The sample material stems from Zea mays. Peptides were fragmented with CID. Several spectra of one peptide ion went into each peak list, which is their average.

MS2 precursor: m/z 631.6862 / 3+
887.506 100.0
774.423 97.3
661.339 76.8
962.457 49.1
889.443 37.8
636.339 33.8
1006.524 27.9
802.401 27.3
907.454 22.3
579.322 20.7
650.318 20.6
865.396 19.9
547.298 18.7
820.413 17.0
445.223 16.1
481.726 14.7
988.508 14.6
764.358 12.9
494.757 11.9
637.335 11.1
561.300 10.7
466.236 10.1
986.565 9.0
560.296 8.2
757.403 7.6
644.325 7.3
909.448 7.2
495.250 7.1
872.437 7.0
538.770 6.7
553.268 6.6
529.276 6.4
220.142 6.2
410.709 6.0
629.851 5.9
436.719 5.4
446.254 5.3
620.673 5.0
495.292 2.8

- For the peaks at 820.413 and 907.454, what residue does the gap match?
  The separation is 87.041, consistent with serine (S) at residue mass 87.032.

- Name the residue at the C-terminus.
  Lysine (K).

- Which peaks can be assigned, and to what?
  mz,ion
446.25,y4
547.30,y5
661.34,y6
774.42,y7
887.51,y8
986.57,y9
466.24,b4
579.32,b5
636.34,b6
820.41,b8
410.71,b8 2+
907.45,b9
1006.52,b10
560.30,b11 2+
529.28,y5-H2O
644.33,y6-NH3
757.40,y7-NH3
561.30,b5-H2O
802.40,b8-H2O
889.44,b9-H2O
445.22,b9-H2O 2+
988.51,b10-H2O
494.76,b10-H2O 2+
495.25,b10-NH3 2+
637.34,b6 iso1

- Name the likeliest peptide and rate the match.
  LHQSLGPSSVILNTALDK, near certain, 99%

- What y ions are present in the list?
  y4, y5, y6, y7, y8 and y9.

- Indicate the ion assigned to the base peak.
  The peak at m/z 887.506 comes from y8, that is, the last 8 residues (ILNTALDK), charge 1+.

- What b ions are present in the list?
  b4, b5, b6, b8, b9, b10 and b11.